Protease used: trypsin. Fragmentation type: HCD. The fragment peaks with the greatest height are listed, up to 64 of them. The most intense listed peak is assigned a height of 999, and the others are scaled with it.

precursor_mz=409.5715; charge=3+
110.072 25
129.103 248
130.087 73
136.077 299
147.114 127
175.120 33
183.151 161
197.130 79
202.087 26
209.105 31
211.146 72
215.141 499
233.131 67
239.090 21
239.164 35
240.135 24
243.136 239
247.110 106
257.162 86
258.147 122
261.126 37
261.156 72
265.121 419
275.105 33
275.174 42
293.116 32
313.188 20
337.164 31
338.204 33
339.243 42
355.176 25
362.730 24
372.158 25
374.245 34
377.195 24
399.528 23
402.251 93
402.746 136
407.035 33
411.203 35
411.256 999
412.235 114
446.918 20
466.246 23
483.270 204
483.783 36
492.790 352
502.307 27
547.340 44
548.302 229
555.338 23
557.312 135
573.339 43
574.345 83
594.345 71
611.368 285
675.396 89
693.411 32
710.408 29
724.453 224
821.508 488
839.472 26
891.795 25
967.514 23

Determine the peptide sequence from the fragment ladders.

With m/z 409.5715 and charge 3+, the precursor has a neutral mass of 1225.693 Da.

y ladder (C-terminus first), start = water + proton (19.018):
y1 147.114: +128.096 = K
y2 275.174: +128.060 = Q
y3 412.235: +137.061 = H
y4 483.270: +71.035 = A
y5 611.368: +128.098 = K
y6 724.453: +113.085 = L/I
y7 821.508: +97.055 = P
Delta mass, final y ion to intact peptide (MH+): 405.19 = an unresolved gap

From these steps alone: [gap 405.19]PLKAHQK. Mass does not tell L from I, so L stands for either.

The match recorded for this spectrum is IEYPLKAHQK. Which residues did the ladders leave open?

- IEY: calculated 405.190, observed 405.19
Whole peptide: calculated 1225.682 Da, measured 1225.693.

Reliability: 0.99
Peak identities: 411.256 = y7++; 215.141 = a2+; 821.508 = y7+; 265.121 = internal EY-CO; 492.790 = y8++; 136.077 = imm. Y; 611.368 = y5+; 129.103 = y1-H2O+; 243.136 = b2+; 548.302 = y9-H2O++; 724.453 = y6+; 483.270 = y4+; 183.151 = internal PL-CO; 402.746 = y7-NH3++; 557.312 = y9++; 147.114 = y1+; 258.147 = y2-NH3+; 412.235 = y3+; 675.396 = internal PLKAHQ; 257.162 = y2-H2O+; 130.087 = y1-NH3+; 211.146 = internal PL; 594.345 = y5-NH3+; 233.131 = internal YP-CO; 547.340 = internal PLKAH; 275.174 = y2+; 339.243 = internal PLK; 261.126 = internal YP; 275.105 = internal EY-H2O; 293.116 = internal EY; 337.164 = internal AHQ; 209.105 = internal AH; 502.307 = internal YPLK; 110.072 = imm. H; 362.730 = y6++; 466.246 = y4-NH3+